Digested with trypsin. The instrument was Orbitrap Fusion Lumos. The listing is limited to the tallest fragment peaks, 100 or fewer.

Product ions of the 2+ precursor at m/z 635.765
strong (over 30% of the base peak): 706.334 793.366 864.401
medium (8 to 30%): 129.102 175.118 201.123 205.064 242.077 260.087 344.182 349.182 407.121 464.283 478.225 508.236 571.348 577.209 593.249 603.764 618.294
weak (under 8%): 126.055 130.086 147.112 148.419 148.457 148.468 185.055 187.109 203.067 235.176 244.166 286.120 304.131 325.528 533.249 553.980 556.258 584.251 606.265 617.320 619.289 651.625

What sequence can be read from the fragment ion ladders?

The precursor ion (m/z 635.765, charge 2+) has a neutral mass of 1269.515 Da.

y fragments, read from the C-terminus, starting with one water and one proton (19.018):
y1 175.118: +156.100 = R
y3 349.182: +174.064 = possibly S + S
y4 478.225: +129.043 = E
y5 593.249: +115.024 = D
y6 706.334: +113.085 = L/I
y7 793.366: +87.032 = S
y8 864.401: +71.035 = A
From the end of the y ladder to the whole peptide (MH+): 406.12 = residues left unassigned

Take a proton (1.007) as the start and read the b series from the N-terminus:
b2 203.067: +202.060 = maybe A + M, or D + S; order not shown
b3 260.087: +57.020 = G
b4 407.121: +147.034 = M(+15.99)

That gives (202.060 Da)GM[Oxidation]ASLDE(174.064 Da)R; these steps do not settle the rest. Any L could be I.

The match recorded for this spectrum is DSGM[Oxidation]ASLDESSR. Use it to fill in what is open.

DS weighs 202.059, for the gap of 202.060.
SS weighs 174.064, for the gap of 174.064.
Its calculated mass is 1269.514 Da, and the precursor gives 1269.515.

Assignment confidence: 99%
Ions assigned:
* 175.118 = y1
* 185.055 = b2-H2O
* 201.123 = internal-SL
* 203.067 = b2
* 205.064 = internal-GM[Oxidation]
* 242.077 = b3-H2O
* 260.087 = b3
* 349.182 = y3
* 407.121 = b4
* 478.225 = y4
* 593.249 = y5
* 603.764 = precursor-CH4SO(2+)
* 706.334 = y6
* 793.366 = y7
* 864.401 = y8